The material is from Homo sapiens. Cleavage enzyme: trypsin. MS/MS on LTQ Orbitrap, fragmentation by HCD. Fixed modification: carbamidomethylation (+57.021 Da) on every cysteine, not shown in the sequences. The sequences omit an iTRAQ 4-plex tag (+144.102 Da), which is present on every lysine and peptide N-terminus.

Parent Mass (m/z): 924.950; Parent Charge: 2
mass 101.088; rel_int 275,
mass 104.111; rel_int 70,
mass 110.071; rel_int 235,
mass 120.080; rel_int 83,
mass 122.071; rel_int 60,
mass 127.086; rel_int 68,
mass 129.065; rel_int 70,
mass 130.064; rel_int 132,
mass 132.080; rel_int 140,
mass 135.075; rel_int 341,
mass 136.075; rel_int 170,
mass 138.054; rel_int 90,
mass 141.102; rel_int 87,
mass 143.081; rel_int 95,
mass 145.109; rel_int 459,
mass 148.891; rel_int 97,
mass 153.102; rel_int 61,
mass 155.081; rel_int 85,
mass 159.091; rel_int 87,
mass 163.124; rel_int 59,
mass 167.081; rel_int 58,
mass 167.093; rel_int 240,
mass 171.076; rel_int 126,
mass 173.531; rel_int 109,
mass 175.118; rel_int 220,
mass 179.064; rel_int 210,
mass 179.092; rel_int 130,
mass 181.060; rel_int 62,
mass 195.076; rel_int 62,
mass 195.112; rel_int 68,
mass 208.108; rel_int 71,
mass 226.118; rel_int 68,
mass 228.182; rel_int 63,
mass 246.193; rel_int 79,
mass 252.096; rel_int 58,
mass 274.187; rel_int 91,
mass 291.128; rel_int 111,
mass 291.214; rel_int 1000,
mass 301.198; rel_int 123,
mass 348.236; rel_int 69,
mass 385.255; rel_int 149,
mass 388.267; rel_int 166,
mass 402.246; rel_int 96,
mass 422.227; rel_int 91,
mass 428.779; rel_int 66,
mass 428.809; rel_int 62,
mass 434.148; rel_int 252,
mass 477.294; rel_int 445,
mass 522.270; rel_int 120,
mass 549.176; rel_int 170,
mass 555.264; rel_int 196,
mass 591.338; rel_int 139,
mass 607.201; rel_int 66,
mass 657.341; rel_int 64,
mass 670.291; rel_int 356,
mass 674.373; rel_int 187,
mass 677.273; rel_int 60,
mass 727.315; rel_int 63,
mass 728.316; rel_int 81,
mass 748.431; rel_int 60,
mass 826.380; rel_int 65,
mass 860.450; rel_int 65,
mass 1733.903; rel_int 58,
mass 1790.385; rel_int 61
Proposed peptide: HGTDDGVVWM[Oxidation]NWK
Probability correct: 0.98
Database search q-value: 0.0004; Species: Homo sapiens; Observed mass: 1847.885 Da
Identified fragments:
291.21	y1
145.11	intact tag
477.29	y2
670.29	b5
110.07	imm. H
555.26	b4
674.37	y4-CH4SO
591.34	y3
422.23	b3-H2O
274.19	y1-NH3
159.09	imm. W
826.38	b7
860.45	y5-CH4SO
727.32	b6